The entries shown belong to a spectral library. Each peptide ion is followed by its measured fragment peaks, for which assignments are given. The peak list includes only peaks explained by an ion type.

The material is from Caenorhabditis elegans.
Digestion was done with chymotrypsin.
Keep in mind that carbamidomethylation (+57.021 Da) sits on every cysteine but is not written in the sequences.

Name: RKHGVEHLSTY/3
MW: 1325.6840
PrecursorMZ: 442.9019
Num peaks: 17
136.076 36 imm(Y)
182.081 38 y1
202.630 9 b3-18(2+)
283.129 10 y2
285.204 6 b2
513.785 5 b9-18(2+)
550.358 7 a5
578.353 6 b5
679.399 8 a6
707.396 17 b6
816.460 66 a7
826.445 8 b7-18
844.456 100 b7
929.545 17 a8
957.543 11 b8
1026.560 8 b9-18
1044.571 10 b9
Reliability: 98%

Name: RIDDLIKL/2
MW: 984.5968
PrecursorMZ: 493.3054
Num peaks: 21
101.107 1 imm(K)
132.102 4 y1
242.186 4 y2-18
243.171 10 y2-17
260.197 29 y2
344.146 2 internal IDD
368.193 1 b3-17
373.282 1 y3
385.220 13 b3
482.236 2 b4-18
483.220 9 b4-17
500.247 100 b4
585.336 3 a5
595.321 1 b5-18
596.305 7 b5-17
613.331 96 b5
698.420 64 a6
709.389 2 b6-17
726.415 57 b6
837.485 1 b7-17
854.506 5 b7
Reliability: 85%
Runners-up: IRDDLLKI	10%

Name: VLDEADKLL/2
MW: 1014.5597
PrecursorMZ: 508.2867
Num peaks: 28
132.102 6 y1
185.165 100 a2
213.160 25 b2
245.186 3 y2
298.104 4 internal DEA-18
315.167 9 internal ADK
316.114 15 internal DEA
328.187 9 b3
357.213 6 internal DKL
358.161 5 internal LDE
373.281 13 y3
429.198 4 internal LDEA
431.141 22 internal DEAD
444.209 4 internal EADK
457.230 1 b4
488.309 7 y4
528.267 2 b5
541.336 2 y5-18
559.345 9 y5
643.293 3 b6
670.377 4 y6-18
688.387 7 y6
771.389 2 b7
785.404 13 y7-18
803.415 21 y7
866.461 2 b8-18
884.471 3 b8
916.498 6 y8
Reliability: 99%

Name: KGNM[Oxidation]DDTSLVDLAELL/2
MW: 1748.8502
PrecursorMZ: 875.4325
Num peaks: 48
173.091 2 internal AE-28
185.128 3 internal LA
185.165 2 internal LV-28
201.087 12 internal AE
201.123 8 internal SL
213.160 2 internal LV
215.102 5 internal VD
215.139 9 internal EL-28
225.123 2 internal EL-18
229.118 8 internal DL
243.133 3 internal EL
245.186 9 y2
300.155 8 internal DLA
314.171 4 internal LAE
328.187 7 internal LVD
415.218 2 internal SLVD
429.198 4 internal DLAE
433.171 2 b8(2+)
480.709 16 b9-18(2+)
562.229 3 b5
587.757 3 b11-18(2+)
613.258 2 b6-64
644.296 2 b12-18(2+)
653.303 3 b12(2+)
677.256 5 b6
753.344 1 b14(2+)
760.291 2 b7-18
778.305 7 b7
801.343 2 b8-64
847.325 27 b8-18
865.336 32 b8
914.423 4 b9-64
950.425 4 a9
960.410 8 b9-18
978.421 53 b9
1013.491 7 b10-64
1049.491 2 a10
1059.480 2 b10-18
1077.489 26 b10
1128.516 13 b11-64
1174.508 4 b11-18
1192.516 100 b11
1241.605 3 b12-64
1305.602 6 b12
1312.639 2 b13-64
1376.640 3 b13
1441.685 3 b14-64
1505.678 4 b14
Reliability: 99%

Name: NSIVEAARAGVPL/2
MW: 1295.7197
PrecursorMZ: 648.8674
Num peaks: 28
173.129 2 internal SI-28
174.088 10 a2
184.072 6 b2-18
185.165 3 internal IV-28
201.124 3 internal SI
202.082 21 b2
213.160 2 internal IV
229.119 2 internal VE
229.155 100 y2
287.172 4 a3
297.156 21 b3-18
315.167 28 b3
414.235 2 b4
612.384 6 y6
683.420 13 y7
754.457 26 y8
841.454 4 b8
865.489 4 y9-18
883.500 60 y9
912.490 2 b9
941.517 3 a10
952.487 2 b10-17
969.511 20 b10
982.568 90 y10
1040.584 94 a11
1050.565 1 b11-18
1068.579 44 b11
1095.651 12 y11
Reliability: 99%